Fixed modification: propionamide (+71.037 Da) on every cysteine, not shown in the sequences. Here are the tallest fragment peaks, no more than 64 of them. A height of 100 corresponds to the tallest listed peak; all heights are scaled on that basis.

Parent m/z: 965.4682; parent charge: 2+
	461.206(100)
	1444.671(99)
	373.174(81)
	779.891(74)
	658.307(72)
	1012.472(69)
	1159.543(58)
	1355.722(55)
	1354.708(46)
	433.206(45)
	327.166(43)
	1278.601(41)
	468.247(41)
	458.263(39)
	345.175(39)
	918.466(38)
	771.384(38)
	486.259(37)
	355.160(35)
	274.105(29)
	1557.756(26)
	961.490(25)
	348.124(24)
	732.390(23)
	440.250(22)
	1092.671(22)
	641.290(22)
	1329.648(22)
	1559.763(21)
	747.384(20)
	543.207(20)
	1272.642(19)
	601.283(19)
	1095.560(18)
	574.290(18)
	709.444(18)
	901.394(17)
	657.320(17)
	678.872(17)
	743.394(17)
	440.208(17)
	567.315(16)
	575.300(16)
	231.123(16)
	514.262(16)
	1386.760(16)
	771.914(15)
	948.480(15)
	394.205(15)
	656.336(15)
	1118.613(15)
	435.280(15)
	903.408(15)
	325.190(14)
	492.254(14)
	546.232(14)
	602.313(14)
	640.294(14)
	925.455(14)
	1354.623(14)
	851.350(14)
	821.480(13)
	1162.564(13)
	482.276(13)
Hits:
1. ESGVIN[+0.9840]GLFSDDM[+15.9949]LFLR: 99%
PTMs: deamidation on N6 and oxidation on M13
Molecular formula: C85H132N20O29S
Precursor error: +1.5 ppm
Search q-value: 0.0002
Observed mass: 1928.922 Da
Residues whose order the peaks leave open: E1-G3, D11-L14, F15-R17
Fragment matches: 435.280 = y3; 925.455 = y7; 1012.472 = y8; 1159.543 = y9; 1272.642 = y10; 1329.648 = y11; 1444.671 = y12; 1557.756 = y13; 274.105 = b3; 373.174 = b4; 486.259 = b5; 601.283 = b6; 658.307 = b7; 771.384 = b8; 918.466 = b9; 948.480 = y8-CH4SO; 656.336 = y11-H2O++; 355.160 = b4-H2O; 468.247 = b5-H2O; 640.294 = b7-H2O; 641.290 = b7-NH3; 345.175 = a4; 458.263 = a5; 743.394 = a8

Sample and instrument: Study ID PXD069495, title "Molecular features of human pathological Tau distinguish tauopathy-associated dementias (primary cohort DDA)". The sample was prepared from Homo sapiens. Sample details: material: cerebral cortex; clinical group: chronic traumatic encephalopathy; extract: sarkosyl-insoluble fraction. The protease used was trypsin. The spectra were recorded on timsTOF Pro.